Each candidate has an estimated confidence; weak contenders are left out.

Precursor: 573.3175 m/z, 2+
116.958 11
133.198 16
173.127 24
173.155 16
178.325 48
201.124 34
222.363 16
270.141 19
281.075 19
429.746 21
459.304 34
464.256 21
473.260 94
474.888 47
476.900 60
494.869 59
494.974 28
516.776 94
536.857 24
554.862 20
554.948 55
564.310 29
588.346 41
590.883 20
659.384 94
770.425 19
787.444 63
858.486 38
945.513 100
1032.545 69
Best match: LSSAQAEGVRK
Reliability: 0.50
Other contenders: ISSAQAEGVRK (0.50)
The sequence fits with Ile and with Leu.
Peak identities (best match): 173.127 is a2, 201.124 is b2, 429.746 is y8^2+, 459.304 is y4, 464.256 is y9-H2O^2+, 473.260 is y9^2+, 516.776 is y10^2+, 564.310 is precursor-H2O^2+, 588.346 is y5, 659.384 is y6, 770.425 is y7-NH3, 787.444 is y7, 858.486 is y8, 945.513 is y9, 1032.545 is y10

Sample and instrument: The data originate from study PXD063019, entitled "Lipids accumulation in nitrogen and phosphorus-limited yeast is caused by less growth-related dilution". Species in the dataset: Yarrowia lipolytica and Rhodotorula toruloides. The sample: strain: IFO0880; material: cells; method: label-free data-dependent acquisition, Orbitrap Fusion Lumos. Proteins were cut into peptides with trypsin. Fragmented by HCD.